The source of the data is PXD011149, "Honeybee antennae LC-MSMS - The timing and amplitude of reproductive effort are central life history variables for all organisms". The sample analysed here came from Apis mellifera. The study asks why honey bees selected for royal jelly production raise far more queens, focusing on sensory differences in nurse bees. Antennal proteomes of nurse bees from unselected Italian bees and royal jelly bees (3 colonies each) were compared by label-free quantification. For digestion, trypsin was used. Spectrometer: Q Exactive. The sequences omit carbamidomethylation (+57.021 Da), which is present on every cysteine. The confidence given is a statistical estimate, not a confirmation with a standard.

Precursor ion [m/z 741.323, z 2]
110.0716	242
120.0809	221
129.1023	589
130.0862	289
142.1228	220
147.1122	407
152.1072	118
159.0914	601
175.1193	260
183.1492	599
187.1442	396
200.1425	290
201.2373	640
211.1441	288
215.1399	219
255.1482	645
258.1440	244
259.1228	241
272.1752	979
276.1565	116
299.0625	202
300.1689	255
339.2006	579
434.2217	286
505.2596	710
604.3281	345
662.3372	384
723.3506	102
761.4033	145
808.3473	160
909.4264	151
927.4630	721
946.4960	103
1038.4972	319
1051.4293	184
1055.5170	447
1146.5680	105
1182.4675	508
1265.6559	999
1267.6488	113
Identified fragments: 129.1023 y1-H2O, 130.0862 y1-NH3, 147.1122 y1, 159.0914 imm. W, 272.1752 a2, 300.1689 b2, 434.2217 y4, 808.3473 y7, 1051.4293 y9, 1182.4675 y10
Peptide: WLMNEDQMATDK, strong
Formula: C62H96N16O22S2
Matched intensity: 30%
Bonds covered: 5 of 11